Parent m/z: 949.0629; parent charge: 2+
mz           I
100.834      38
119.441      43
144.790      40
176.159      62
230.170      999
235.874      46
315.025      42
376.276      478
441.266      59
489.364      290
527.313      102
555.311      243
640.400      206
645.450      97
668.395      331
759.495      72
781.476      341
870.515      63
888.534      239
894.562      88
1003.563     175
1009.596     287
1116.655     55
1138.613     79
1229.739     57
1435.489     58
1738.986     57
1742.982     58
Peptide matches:
1) (+229.16)-PNNLLLDENGVLK(+229.16)	99%
Mods: a TMT 6/10/11-plex tag on the N-terminus and a TMT 6/10/11-plex tag on K13; Molecular formula: C79[13C]8H147N19[15N]2O25; Error: +1.4 ppm; Bond coverage: 10 of 12; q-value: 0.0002; Organism: Homo sapiens; Observed mass: 1896.111 Da; Order not fixed by the main ion series: P1-N2, G10-V11
Identified fragments:
| m/z | ion |
|---|---|
| 230.17 | intact tag |
| 376.28 | y1 |
| 441.27 | b2 |
| 489.36 | y2 |
| 527.31 | a3 |
| 555.31 | b3 |
| 640.40 | a4 |
| 645.45 | y4 |
| 668.40 | b4 |
| 759.50 | y5 |
| 781.48 | b5 |
| 870.52 | y6-18 |
| 888.53 | y6 |
| 894.56 | b6 |
| 1003.56 | y7 |
| 1009.60 | b7 |
| 1116.66 | y8 |
| 1229.74 | y9 |

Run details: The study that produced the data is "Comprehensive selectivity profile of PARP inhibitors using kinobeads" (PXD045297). Sample species: Homo sapiens. The sample: material: lysate mix of HEK293, K-562, HepG2 cells and placenta; method: kinobeads pull-down, TMT labelled. Proteolysis was carried out with trypsin.